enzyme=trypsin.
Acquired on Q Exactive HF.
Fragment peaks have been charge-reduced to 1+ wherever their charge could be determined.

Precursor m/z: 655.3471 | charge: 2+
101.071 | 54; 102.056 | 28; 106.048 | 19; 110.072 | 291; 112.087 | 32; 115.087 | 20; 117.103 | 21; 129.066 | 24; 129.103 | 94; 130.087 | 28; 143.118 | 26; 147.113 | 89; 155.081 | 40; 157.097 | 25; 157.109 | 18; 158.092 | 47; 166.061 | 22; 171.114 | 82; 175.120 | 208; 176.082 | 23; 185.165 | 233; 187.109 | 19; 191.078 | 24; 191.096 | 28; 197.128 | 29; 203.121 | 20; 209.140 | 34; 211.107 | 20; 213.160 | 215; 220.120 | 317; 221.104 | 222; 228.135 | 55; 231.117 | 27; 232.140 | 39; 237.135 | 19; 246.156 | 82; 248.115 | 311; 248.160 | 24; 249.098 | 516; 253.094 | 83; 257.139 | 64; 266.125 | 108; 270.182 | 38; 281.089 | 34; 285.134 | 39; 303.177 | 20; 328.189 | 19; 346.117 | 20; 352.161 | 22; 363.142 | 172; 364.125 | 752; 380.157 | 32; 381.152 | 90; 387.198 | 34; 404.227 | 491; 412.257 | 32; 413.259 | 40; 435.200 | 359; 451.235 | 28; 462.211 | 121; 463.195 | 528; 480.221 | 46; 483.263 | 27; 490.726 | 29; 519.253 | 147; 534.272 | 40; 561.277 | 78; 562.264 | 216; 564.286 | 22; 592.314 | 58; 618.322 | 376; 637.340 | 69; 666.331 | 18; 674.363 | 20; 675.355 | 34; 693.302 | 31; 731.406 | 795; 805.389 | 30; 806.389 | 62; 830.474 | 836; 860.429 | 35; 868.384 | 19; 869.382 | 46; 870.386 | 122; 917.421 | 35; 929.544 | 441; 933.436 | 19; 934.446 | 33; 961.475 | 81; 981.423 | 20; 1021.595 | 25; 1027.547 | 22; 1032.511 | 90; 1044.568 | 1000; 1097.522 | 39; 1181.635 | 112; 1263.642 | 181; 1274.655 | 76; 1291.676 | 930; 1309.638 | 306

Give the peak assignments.
y1 at 175.12, y2 at 232.14, y3 at 303.18, y4 at 404.23, y5 at 519.25, y6 at 618.32, y7 at 731.41, y8 at 830.47, y9 at 929.54, y10 at 1044.57, y11 at 1181.64, b2 at 266.13, b3 at 381.15, b4 at 480.22, y1-H2O at 157.11, y1-NH3 at 158.09, y4-NH3 at 387.20, y10-NH3 at 1027.55, b2-H2O at 248.12, b2-NH3 at 249.10, b3-H2O at 363.14, b3-NH3 at 364.13, b4-H2O at 462.21, b4-NH3 at 463.20, b5-H2O at 561.28, b5-NH3 at 562.26, b6-H2O at 674.36, a1 at 101.07, internal AG at 129.07, internal VI-CO at 185.17, internal VI at 213.16, internal HD at 253.09, internal IVD at 328.19, internal HDV at 352.16, imm H at 110.07, imm R-NH3 at 112.09

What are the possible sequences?
QHDVVIVDTAGR
Assignment confidence: 99%
Also possible: none close

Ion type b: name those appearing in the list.
b2, b3 and b4.

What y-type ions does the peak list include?
y1, y2, y3, y4, y5, y6, y7, y8, y9, y10 and y11.